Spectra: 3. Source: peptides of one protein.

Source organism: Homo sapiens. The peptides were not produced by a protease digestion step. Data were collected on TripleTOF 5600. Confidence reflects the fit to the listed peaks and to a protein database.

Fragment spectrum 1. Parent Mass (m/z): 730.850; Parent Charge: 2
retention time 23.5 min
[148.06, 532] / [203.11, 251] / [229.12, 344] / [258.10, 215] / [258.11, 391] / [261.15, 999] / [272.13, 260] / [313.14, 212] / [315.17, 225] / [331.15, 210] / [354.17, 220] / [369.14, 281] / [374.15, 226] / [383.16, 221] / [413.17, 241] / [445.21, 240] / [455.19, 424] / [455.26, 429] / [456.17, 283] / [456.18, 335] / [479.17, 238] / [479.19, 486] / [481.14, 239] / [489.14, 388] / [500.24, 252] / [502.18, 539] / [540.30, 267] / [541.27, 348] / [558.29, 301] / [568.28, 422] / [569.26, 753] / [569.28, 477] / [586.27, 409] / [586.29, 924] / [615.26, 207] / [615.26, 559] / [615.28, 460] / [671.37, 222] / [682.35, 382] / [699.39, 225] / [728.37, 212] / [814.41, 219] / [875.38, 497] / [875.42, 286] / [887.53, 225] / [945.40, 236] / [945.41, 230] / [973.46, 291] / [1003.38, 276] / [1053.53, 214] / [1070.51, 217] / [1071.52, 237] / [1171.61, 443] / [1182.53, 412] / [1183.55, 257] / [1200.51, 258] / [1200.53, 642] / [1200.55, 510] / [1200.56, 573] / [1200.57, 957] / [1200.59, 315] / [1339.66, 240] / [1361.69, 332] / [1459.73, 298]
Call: INSDGVLDEQELE
How sure: confident, 99%
Peak assignments:
[148.06, 532] "y1" / [203.11, 251] "unassigned" / [229.12, 344] "unassigned" / [258.10, 215] "unassigned" / [258.11, 391] "unassigned" / [261.15, 999] "y2" / [272.13, 260] "DGV internal" / [313.14, 212] "unassigned" / [315.17, 225] "b3" / [331.15, 210] "unassigned" / [354.17, 220] "unassigned" / [369.14, 281] "unassigned" / [374.15, 226] "unassigned" / [383.16, 221] "unassigned" / [413.17, 241] "b4-NH3" / [445.21, 240] "unassigned" / [455.19, 424] "unassigned" / [455.26, 429] "unassigned" / [456.17, 283] "unassigned" / [456.18, 335] "unassigned" / [479.17, 238] "unassigned" / [479.19, 486] "unassigned" / [481.14, 239] "unassigned" / [489.14, 388] "unassigned" / [500.24, 252] "y4-H2O" / [502.18, 539] "unassigned" / [540.30, 267] "unassigned" / [541.27, 348] "unassigned" / [558.29, 301] "a6" / [568.28, 422] "b6-H2O" / [569.26, 753] "b6-NH3" / [569.28, 477] "unassigned" / [586.27, 409] "unassigned" / [586.29, 924] "b6" / [615.26, 207] "unassigned" / [615.26, 559] "unassigned" / [615.28, 460] "unassigned" / [671.37, 222] "unassigned" / [682.35, 382] "b7-NH3" / [699.39, 225] "b7" / [728.37, 212] "unassigned" / [814.41, 219] "b8" / [875.38, 497] "unassigned" / [875.42, 286] "y7" / [887.53, 225] "unassigned" / [945.40, 236] "unassigned" / [945.41, 230] "unassigned" / [973.46, 291] "unassigned" / [1003.38, 276] "unassigned" / [1053.53, 214] "b10-H2O" / [1070.51, 217] "unassigned" / [1071.52, 237] "b10" / [1171.61, 443] "unassigned" / [1182.53, 412] "b11-H2O" / [1183.55, 257] "b11-NH3" / [1200.51, 258] "unassigned" / [1200.53, 642] "b11" / [1200.55, 510] "unassigned" / [1200.56, 573] "unassigned" / [1200.57, 957] "unassigned" / [1200.59, 315] "unassigned" / [1339.66, 240] "unassigned" / [1361.69, 332] "unassigned" / [1459.73, 298] "unassigned"

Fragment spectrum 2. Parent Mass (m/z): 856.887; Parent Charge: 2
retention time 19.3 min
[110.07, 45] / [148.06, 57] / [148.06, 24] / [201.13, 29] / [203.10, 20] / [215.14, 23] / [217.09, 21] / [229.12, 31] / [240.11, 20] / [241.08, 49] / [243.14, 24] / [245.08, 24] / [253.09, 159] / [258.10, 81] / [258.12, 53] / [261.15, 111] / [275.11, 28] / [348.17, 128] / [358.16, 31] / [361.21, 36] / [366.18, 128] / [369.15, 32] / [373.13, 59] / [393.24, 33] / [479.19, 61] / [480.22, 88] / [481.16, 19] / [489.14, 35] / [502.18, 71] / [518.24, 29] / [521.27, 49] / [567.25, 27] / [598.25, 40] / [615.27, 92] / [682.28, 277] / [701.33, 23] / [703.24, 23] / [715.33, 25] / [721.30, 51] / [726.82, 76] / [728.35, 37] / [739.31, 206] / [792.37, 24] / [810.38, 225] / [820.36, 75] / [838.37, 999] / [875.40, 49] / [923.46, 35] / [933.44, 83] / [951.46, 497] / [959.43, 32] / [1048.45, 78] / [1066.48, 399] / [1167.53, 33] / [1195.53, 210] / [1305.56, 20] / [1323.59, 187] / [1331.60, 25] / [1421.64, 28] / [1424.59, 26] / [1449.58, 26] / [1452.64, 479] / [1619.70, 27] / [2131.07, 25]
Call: HDINSDGVLDEQELE
How sure: confident, 99%
Peak assignments:
[110.07, 45] "H immonium" / [148.06, 57] "unassigned" / [148.06, 24] "y1" / [201.13, 29] "DI-CO internal" / [203.10, 20] "unassigned" / [215.14, 23] "unassigned" / [217.09, 21] "DE-CO internal" / [229.12, 31] "DI internal" / [240.11, 20] "unassigned" / [241.08, 49] "unassigned" / [243.14, 24] "y2-H2O" / [245.08, 24] "DE internal" / [253.09, 159] "b2" / [258.10, 81] "unassigned" / [258.12, 53] "unassigned" / [261.15, 111] "y2" / [275.11, 28] "unassigned" / [348.17, 128] "b3-H2O" / [358.16, 31] "LDE internal" / [361.21, 36] "unassigned" / [366.18, 128] "b3" / [369.15, 32] "unassigned" / [373.13, 59] "unassigned" / [393.24, 33] "unassigned" / [479.19, 61] "unassigned" / [480.22, 88] "b4" / [481.16, 19] "unassigned" / [489.14, 35] "unassigned" / [502.18, 71] "DEQE internal" / [518.24, 29] "y4" / [521.27, 49] "unassigned" / [567.25, 27] "b5" / [598.25, 40] "b11++" / [615.27, 92] "unassigned" / [682.28, 277] "b6" / [701.33, 23] "unassigned" / [703.24, 23] "unassigned" / [715.33, 25] "unassigned" / [721.30, 51] "b7-H2O" / [726.82, 76] "b13++" / [728.35, 37] "unassigned" / [739.31, 206] "b7" / [792.37, 24] "unassigned" / [810.38, 225] "a8" / [820.36, 75] "b8-H2O" / [838.37, 999] "b8" / [875.40, 49] "y7" / [923.46, 35] "a9" / [933.44, 83] "b9-H2O" / [951.46, 497] "b9" / [959.43, 32] "unassigned" / [1048.45, 78] "b10-H2O" / [1066.48, 399] "b10" / [1167.53, 33] "a11" / [1195.53, 210] "b11" / [1305.56, 20] "b12-H2O" / [1323.59, 187] "b12" / [1331.60, 25] "unassigned" / [1421.64, 28] "unassigned" / [1424.59, 26] "unassigned" / [1449.58, 26] "unassigned" / [1452.64, 479] "b13" / [1619.70, 27] "unassigned" / [2131.07, 25] "unassigned"

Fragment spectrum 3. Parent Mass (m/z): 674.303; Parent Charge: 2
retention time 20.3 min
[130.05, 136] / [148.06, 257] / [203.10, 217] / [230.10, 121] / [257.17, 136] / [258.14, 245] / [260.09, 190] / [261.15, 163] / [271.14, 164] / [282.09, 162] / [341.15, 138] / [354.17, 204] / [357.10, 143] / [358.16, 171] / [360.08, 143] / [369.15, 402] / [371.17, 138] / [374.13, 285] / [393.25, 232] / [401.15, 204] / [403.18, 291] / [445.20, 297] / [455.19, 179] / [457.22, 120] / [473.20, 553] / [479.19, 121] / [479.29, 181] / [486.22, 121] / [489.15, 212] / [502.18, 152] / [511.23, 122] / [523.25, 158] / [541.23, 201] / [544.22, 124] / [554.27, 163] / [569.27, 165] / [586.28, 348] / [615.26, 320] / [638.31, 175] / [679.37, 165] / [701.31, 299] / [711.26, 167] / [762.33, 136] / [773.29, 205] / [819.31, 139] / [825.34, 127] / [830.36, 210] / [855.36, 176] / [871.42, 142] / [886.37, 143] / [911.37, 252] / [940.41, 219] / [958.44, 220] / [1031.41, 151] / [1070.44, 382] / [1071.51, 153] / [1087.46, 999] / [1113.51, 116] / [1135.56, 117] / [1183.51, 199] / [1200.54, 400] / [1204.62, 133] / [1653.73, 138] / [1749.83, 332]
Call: NSDGVLDEQELE
How sure: confident, 99%
Peak assignments:
[130.05, 136] "y1-H2O" / [148.06, 257] "y1" / [203.10, 217] "unassigned" / [230.10, 121] "unassigned" / [257.17, 136] "unassigned" / [258.14, 245] "unassigned" / [260.09, 190] "SDG internal" / [261.15, 163] "y2" / [271.14, 164] "unassigned" / [282.09, 162] "unassigned" / [341.15, 138] "unassigned" / [354.17, 204] "unassigned" / [357.10, 143] "b4-NH3" / [358.16, 171] "LDE internal" / [360.08, 143] "unassigned" / [369.15, 402] "unassigned" / [371.17, 138] "unassigned" / [374.13, 285] "b4" / [393.25, 232] "unassigned" / [401.15, 204] "unassigned" / [403.18, 291] "unassigned" / [445.20, 297] "a5" / [455.19, 179] "b5-H2O" / [457.22, 120] "unassigned" / [473.20, 553] "b5" / [479.19, 121] "unassigned" / [479.29, 181] "unassigned" / [486.22, 121] "LDEQ internal" / [489.15, 212] "unassigned" / [502.18, 152] "DEQE internal" / [511.23, 122] "unassigned" / [523.25, 158] "unassigned" / [541.23, 201] "unassigned" / [544.22, 124] "unassigned" / [554.27, 163] "unassigned" / [569.27, 165] "b6-NH3" / [586.28, 348] "b6" / [615.26, 320] "unassigned" / [638.31, 175] "unassigned" / [679.37, 165] "unassigned" / [701.31, 299] "b7" / [711.26, 167] "unassigned" / [762.33, 136] "y6" / [773.29, 205] "unassigned" / [819.31, 139] "unassigned" / [825.34, 127] "unassigned" / [830.36, 210] "b8" / [855.36, 176] "unassigned" / [871.42, 142] "unassigned" / [886.37, 143] "unassigned" / [911.37, 252] "unassigned" / [940.41, 219] "b9-H2O" / [958.44, 220] "b9" / [1031.41, 151] "unassigned" / [1070.44, 382] "b10-NH3" / [1071.51, 153] "unassigned" / [1087.46, 999] "b10" / [1113.51, 116] "unassigned" / [1135.56, 117] "unassigned" / [1183.51, 199] "b11-NH3" / [1200.54, 400] "b11" / [1204.62, 133] "unassigned" / [1653.73, 138] "unassigned" / [1749.83, 332] "unassigned"

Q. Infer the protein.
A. Nucleobindin-1 (NUCB1, Q02818).

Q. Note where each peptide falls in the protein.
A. HDINSDGVLDEQELE (252-266), INSDGVLDEQELE (254-266), NSDGVLDEQELE (255-266).

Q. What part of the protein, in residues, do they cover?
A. They cover 3% of the protein, 15 of its 461 residues.